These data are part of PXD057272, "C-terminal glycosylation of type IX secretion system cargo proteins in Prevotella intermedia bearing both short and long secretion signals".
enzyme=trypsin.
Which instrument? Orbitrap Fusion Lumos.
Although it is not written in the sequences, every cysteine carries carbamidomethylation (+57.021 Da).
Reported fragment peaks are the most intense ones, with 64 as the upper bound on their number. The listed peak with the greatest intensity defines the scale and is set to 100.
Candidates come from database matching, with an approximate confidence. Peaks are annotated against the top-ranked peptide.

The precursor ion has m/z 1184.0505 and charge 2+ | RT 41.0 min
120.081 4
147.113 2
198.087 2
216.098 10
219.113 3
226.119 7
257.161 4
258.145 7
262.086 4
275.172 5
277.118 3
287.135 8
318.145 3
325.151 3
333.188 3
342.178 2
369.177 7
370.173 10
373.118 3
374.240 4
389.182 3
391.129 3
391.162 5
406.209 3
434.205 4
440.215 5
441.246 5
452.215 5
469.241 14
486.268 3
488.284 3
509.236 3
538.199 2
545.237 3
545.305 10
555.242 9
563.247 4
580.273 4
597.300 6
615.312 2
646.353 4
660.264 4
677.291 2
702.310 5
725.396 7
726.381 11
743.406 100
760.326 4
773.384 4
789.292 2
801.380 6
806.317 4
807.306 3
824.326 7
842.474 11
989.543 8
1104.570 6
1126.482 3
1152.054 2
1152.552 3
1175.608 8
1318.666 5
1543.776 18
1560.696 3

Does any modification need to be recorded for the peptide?
Negative.

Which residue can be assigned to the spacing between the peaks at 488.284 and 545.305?
The spacing comes out at 57.021. That corresponds to glycine (G), residue mass 57.021.

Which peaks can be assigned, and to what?
imm. F: 120.081
y1: 147.113
b3-H2O: 198.087
b3: 216.098
internal-PQ: 226.119
y2-H2O: 257.161
y2-NH3: 258.145
y2: 275.172
internal-FE: 277.118
internal-NVQ: 342.178
internal-PTGN: 370.173
y3: 374.240
internal-FEN: 391.162
internal-PTGNV: 469.241
y4: 488.284
y5: 545.305
internal-PTGNVQ: 597.300
y6: 646.353
y7-H2O: 725.396
y7-NH3: 726.381
y7: 743.406
y8: 842.474
y9: 989.543
y10: 1104.570
y11: 1175.608

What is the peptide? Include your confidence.
SGATFENMPQEADFVPTGNVQK [0.99]